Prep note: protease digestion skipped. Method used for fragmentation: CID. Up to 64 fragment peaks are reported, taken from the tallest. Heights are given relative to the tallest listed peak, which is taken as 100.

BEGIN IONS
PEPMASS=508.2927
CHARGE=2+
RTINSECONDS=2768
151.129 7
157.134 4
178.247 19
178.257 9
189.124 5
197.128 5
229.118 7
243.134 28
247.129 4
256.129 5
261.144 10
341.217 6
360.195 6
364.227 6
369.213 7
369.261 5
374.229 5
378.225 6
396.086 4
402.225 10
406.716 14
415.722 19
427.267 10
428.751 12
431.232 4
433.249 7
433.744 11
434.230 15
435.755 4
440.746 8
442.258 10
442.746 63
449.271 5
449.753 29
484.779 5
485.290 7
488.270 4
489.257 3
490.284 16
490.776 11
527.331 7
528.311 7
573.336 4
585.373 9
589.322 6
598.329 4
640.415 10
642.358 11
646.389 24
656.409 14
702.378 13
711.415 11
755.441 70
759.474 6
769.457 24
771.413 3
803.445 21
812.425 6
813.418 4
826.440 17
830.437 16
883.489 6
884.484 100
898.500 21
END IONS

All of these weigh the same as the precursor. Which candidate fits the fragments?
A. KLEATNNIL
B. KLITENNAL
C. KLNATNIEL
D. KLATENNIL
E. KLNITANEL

C; KLNATNIEL. The matched b and y ions number 4 for A, 3 for B, 11 for C, 3 for D and 5 for E.

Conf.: 99%
Fragment assignments: y2-H2O (243.134), y2 (261.144), y3 (374.229), b7++ (378.225), b4 (427.267), b8-H2O++ (433.744), b8-NH3++ (434.230), b8++ (442.746), y4 (488.270), b5 (528.311), y5 (589.322), b6 (642.358), b7 (755.441), b8 (884.484)
Looks chimeric with: RVIGTLEEV (2+, m/z 508.29): y2 (247.129), b3 (369.261), y4 (489.257), b5 (527.331), b6 (640.415), b7 (769.457), b8 (898.500)